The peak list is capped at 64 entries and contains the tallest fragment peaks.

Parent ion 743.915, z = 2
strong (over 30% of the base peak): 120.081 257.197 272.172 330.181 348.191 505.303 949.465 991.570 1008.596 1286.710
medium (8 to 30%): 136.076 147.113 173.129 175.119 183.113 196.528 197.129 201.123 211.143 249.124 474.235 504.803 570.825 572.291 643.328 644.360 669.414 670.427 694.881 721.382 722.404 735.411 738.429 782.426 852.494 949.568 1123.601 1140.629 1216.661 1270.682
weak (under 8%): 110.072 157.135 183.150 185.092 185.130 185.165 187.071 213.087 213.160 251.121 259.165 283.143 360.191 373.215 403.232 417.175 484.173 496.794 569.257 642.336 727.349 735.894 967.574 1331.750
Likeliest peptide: VTFMPLEQLRPR (firm)
Modified residues: none
Theoretical neutral mass: 1485.8126 Da
Matched intensity: 49%
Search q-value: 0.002
Source protein: Structural maintenance of chromosomes protein (SMACR_01999, A0A8S8ZS30)
Residues: 577-588
Protein's organism: Sordaria macrospora
Residues whose order the peaks leave open: V1-T2, P5-E7, Q8-R10
Fragment annotation: 120.08 = immonium F; 173.13 = a2; 175.12 = y1; 183.11 = b2-18; 183.15 = internal PL-28; 201.12 = b2; 211.14 = internal PL; 249.12 = internal TF; 272.17 = y2; 330.18 = b3-18; 348.19 = b3; 504.80 = y8^2+; 669.41 = y5; 735.41 = precursor-17^2+; 991.57 = y8-17; 1008.60 = y8; 1286.71 = y10

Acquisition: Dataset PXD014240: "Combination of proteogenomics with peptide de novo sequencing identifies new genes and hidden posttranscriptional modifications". The sample was sourced from Sordaria macrospora. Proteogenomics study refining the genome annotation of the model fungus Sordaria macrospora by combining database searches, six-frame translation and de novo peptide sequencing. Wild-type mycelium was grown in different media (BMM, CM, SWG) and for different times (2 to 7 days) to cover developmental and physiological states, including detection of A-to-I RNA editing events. Sample conditions: strain: R19027 (wild type); genotype: wild type; genome: PRJNA391581; material: mycelium; time: 7 days; medium: BMM liquid medium; method: trypsin digestion, pH 8. Proteolytic enzyme: trypsin.